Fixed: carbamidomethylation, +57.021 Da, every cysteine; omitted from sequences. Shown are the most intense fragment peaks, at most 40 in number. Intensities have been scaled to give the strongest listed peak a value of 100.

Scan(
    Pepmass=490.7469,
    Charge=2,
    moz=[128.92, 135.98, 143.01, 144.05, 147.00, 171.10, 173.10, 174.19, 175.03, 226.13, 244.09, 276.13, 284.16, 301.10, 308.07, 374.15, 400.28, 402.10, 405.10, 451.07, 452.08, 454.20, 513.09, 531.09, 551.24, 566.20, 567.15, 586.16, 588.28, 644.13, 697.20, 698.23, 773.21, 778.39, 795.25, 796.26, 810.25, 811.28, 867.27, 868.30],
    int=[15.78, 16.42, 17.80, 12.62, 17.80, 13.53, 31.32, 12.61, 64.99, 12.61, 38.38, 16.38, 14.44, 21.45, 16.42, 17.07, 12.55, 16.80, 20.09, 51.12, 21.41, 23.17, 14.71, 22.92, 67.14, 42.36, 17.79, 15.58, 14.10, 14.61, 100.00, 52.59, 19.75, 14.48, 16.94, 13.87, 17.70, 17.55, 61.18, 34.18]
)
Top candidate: LGIMDFER (99%)
Modified residues: none | Formula: C43H69N11O13S | Precursor mass error: -0.5 ppm | Bonds covered: 6 of 7 | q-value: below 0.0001 | Protein: Serine--tRNA ligase (serS, Q10YR2) | Residues: 151-158 | Precursor neutral mass: 979.479 Da
Peak identities: 175.03 = y1, 451.07 = y3, 566.20 = y4, 697.20 = y5, 810.25 = y6, 867.27 = y7, 171.10 = b2, 284.16 = b3, 143.01 = a2, 452.08 = y3 isotope, 567.15 = y4 isotope, 698.23 = y5 isotope, 868.30 = y7 isotope

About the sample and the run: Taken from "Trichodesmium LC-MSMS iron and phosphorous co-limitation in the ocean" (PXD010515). Species: Trichodesmium erythraeum IMS101. Experimental condition: strain: IMS101. Digestion protease: trypsin. Run on Orbitrap Fusion. Fragment m/z values are accurate only to about 0.5.